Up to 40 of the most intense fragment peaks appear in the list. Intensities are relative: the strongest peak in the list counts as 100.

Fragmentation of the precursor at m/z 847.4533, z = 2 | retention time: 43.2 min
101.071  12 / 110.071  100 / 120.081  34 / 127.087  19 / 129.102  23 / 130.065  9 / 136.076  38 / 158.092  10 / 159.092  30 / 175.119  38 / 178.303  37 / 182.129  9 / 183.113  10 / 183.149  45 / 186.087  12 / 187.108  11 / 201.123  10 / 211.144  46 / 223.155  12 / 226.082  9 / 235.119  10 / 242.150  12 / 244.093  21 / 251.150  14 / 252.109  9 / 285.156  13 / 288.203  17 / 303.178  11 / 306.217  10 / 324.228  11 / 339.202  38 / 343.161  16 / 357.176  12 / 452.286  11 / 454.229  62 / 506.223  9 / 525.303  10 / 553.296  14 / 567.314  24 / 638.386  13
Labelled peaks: -
Candidate peptides: no reliable match

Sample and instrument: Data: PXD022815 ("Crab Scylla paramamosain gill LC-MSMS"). Organism(s): Scylla paramamosain. Proteins were proteolysed with trypsin. The mass spectrometer used was Orbitrap Fusion Lumos, with HCD as the fragmentation method.